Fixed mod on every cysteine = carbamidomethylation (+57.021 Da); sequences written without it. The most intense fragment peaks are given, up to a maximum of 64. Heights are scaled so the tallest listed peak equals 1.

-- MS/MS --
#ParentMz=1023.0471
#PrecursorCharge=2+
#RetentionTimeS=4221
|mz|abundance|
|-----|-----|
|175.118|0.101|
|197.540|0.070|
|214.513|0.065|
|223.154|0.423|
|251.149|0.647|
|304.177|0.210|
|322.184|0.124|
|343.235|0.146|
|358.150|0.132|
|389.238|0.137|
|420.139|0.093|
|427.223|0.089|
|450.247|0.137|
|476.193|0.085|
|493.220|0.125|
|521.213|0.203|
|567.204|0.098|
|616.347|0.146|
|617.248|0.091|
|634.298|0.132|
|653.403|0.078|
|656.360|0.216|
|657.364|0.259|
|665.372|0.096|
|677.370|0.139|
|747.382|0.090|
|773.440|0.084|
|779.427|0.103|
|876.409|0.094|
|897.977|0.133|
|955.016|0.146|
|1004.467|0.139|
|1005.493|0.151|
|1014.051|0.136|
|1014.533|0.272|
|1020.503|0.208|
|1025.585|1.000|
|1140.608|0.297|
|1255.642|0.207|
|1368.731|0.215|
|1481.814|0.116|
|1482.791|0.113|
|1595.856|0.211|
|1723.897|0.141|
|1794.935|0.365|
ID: HLAQNLIDDGPVRPSVWK
Certainty: 99%
Modified residues: none
Theoretical neutral mass: 2044.0854 Da
Precursor mass error: -2.8 ppm
Backbone bonds with an ion: 9 of 17
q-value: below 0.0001
Source protein: Transient receptor potential cation channel subfamily M member 7 (TRPM7, Q96QT4)
Location: 1273-1290
Taxon: Homo sapiens
Neutral mass: 2044.080 Da
Order not fixed by the main ion series: H1-L2, G10-R13, P14-K18
Fragment matches: {"a2": 223.15, "b2": 251.15, "b3-H2O": 304.18, "b3": 322.18, "b4": 450.25, "y5": 616.35, "b6": 677.37, "b7-NH3": 773.44, "y16++": 897.98, "precursor-H2O++": 1014.05, "precursor-NH3++": 1014.53, "b9": 1020.50, "y9": 1025.59, "y10": 1140.61, "y11": 1255.64, "y12": 1368.73, "y13": 1481.81, "y14": 1595.86, "y15": 1723.90, "y16": 1794.94}

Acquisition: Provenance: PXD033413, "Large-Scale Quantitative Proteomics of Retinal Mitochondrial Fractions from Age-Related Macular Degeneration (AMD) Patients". Organism of origin: Homo sapiens. The sample: material: retinal pigment epithelium, organelle-enriched fraction; clinical group: early AMD (Minnesota Grading System stage 2). Proteolysis: trypsin. Recorded on Orbitrap Fusion Lumos.